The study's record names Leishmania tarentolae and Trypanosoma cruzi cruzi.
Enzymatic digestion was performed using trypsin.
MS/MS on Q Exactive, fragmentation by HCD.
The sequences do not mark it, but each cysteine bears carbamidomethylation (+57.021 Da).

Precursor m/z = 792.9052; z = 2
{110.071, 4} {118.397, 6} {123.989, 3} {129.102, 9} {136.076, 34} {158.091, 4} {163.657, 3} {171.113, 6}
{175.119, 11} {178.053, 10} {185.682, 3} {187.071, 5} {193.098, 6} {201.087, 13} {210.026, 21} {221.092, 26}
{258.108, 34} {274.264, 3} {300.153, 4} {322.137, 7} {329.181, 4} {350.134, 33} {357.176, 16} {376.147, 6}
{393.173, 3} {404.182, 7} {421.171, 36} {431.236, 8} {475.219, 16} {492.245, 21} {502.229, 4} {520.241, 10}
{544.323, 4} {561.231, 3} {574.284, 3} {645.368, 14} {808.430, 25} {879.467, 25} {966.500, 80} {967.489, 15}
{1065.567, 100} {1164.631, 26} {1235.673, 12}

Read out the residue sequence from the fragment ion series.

The 2+ precursor at m/z 792.9052 corresponds to a neutral mass of 1583.796 Da.

We read the y series from the C-terminus, starting from water plus a proton (19.018):
y1 175.119: +156.101 = R
y3 431.236: +256.117 = maybe Q + Q
y4 544.323: +113.087 = L/I
y5 645.368: +101.045 = T
y6 808.430: +163.062 = Y
y7 879.467: +71.037 = A
y8 966.500: +87.033 = S
y9 1065.567: +99.067 = V
y10 1164.631: +99.064 = V
y11 1235.673: +71.042 = A
From the end of the y ladder to the whole peptide (MH+): 349.13 = a gap that may be W + Y (this step gives no order)

Reading from the N-terminal end, the b series starts at a proton (1.007):
b2 221.092: +220.085 = a gap that may be G + Y (this step gives no order)
b3 350.134: +129.042 = E
b4 421.171: +71.037 = A
b5 520.241: +99.070 = V

These steps get as far as (220.085 Da)EAVVSAYTL(256.117 Da)R, leaving the gaps open. L = Leu or Ile.

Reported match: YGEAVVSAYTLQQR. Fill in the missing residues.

220.085 = YG (calculated 220.085)
256.117 = QQ (calculated 256.117)
Total: 1583.794 Da calculated, 1583.796 Da from the precursor.

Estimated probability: 99%
Peak labels: 136.076 [imm(Y)]; 158.091 [y1-NH3]; 171.113 [internal AV]; 175.119 [y1]; 187.071 [internal GE]; 193.098 [a2]; 201.087 [internal EA]; 221.092 [b2]; 258.108 [internal GEA]; 300.153 [internal EAV]; 322.137 [a3]; 350.134 [b3]; 357.176 [internal GEAV]; 421.171 [b4]; 431.236 [y3]; 492.245 [a5]; 502.229 [b5-H2O]; 520.241 [b5]; 544.323 [y4]; 645.368 [y5]; 808.430 [y6]; 879.467 [y7]; 966.500 [y8]; 1065.567 [y9]; 1164.631 [y10]; 1235.673 [y11]